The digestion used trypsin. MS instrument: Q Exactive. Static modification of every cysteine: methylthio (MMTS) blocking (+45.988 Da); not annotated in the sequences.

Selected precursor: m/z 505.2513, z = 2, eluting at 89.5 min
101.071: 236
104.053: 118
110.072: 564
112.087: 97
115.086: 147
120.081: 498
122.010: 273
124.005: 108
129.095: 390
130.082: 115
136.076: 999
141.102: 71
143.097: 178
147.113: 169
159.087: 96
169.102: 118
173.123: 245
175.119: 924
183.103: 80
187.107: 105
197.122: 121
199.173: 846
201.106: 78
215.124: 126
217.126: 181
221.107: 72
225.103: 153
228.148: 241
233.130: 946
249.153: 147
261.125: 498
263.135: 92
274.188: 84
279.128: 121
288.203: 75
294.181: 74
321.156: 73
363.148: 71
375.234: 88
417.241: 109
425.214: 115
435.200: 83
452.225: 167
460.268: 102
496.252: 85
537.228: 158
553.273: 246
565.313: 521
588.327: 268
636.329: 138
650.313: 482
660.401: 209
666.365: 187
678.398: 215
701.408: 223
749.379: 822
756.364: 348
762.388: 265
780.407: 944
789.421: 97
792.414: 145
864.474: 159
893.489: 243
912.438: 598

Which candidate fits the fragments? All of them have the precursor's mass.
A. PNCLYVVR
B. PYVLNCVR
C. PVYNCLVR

PYVLNCVR, candidate B.

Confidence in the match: 0.99
Fragment assignments:
  175.119 y1
  274.188 y2
  537.228 y4
  650.313 y5
  749.379 y6
  912.438 y7
  261.125 b2
  233.130 a2
  496.252 prec-H2O++
  112.087 imm(R-NH3)
  136.076 imm(Y)